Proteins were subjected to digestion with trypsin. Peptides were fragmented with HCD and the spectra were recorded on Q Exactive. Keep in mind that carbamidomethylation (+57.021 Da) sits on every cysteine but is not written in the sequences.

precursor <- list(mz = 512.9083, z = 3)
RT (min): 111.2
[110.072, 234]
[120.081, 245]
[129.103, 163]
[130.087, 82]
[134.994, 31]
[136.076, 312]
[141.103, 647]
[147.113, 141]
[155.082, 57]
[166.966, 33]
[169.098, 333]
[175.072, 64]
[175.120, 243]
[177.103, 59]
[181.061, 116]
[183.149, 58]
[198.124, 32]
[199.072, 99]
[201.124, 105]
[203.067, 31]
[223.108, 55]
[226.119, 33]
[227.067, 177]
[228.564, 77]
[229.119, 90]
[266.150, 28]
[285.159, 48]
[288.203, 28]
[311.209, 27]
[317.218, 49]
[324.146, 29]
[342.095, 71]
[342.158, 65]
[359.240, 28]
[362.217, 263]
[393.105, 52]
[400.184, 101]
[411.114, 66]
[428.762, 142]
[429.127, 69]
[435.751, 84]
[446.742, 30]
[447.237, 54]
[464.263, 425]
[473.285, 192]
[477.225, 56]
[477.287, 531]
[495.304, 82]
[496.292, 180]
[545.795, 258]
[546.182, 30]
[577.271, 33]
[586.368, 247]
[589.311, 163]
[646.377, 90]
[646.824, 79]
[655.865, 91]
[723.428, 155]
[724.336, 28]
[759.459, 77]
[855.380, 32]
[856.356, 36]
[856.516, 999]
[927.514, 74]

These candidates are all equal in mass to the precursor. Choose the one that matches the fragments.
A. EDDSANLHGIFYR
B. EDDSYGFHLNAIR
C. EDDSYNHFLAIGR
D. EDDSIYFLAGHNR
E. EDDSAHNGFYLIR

Answer: B
b and y ions matched in the spectrum: 4 for A, 13 for B, 6 for C, 4 for D and 5 for E.

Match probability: 99%
Interpreted peaks: 110.072: immonium H | 120.081: immonium F | 136.076: immonium Y | 175.120: y1 | 227.067: b2-H2O | 288.203: y2 | 342.095: b3-H2O | 342.158: internal-GFH | 359.240: y3 | 362.217: y6²⁺ | 429.127: b4-H2O | 435.751: y7²⁺ | 464.263: y8²⁺ | 473.285: y4 | 545.795: y9²⁺ | 586.368: y5 | 589.311: y10²⁺ | 646.824: y11²⁺ | 723.428: y6 | 927.514: y8